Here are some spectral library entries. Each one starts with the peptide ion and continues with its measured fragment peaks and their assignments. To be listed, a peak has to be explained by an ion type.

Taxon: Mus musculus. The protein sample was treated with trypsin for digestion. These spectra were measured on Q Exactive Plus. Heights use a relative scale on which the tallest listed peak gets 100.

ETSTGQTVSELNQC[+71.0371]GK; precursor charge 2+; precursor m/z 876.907
- 129.102	6 y1-H2O
- 189.087	7 internal-TS
- 204.134	8 y2
- 213.087	6 b2-H2O
- 231.096	5 b2
- 287.134	10 internal-TGQ
- 300.118	10 b3-H2O
- 378.181	39 y3
- 401.167	7 b4-H2O
- 458.188	6 b5-H2O
- 506.239	8 y4
- 620.280	33 y5
- 687.291	8 b7-H2O
- 733.368	27 y6
- 862.410	6 y7
- 932.410	9 y8-NH3
- 949.439	100 y8
- 1048.507	38 y9
- 1132.530	6 y10-NH3
- 1149.549	59 y10
- 1260.597	7 y11-NH3
- 1277.604	9 y11
- 1334.642	24 y12
- 1435.680	8 y13
- 1522.726	6 y14
Conf.: fairly confident

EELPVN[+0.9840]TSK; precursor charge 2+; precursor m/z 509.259
- 72.081	12 imm V
- 74.060	4 imm T
- 84.045	15 imm E-H2O
- 84.081	22 imm K-NH3
- 86.097	100 imm L/I
- 102.055	11 a1
- 129.102	26 y1-H2O
- 130.086	7 y1-NH3
- 147.113	12 y1
- 169.133	15 internal-PV-CO
- 183.149	4 internal-LP-CO
- 197.128	14 internal-PV
- 211.144	4 internal-LP
- 231.097	22 a2
- 234.144	8 y2
- 241.081	17 b2-H2O
- 259.092	34 b2
- 312.155	5 internal-PVN[+0.9840]
- 323.673	39 y6++
- 335.191	19 y3
- 354.168	3 b3-H2O
- 413.201	6 internal-PVN[+0.9840]T
- 432.210	3 y4-H2O
- 450.219	37 y4
- 549.286	13 y5
- 628.328	7 y6-H2O
- 646.339	60 y6
- 759.426	8 y7
Conf.: confident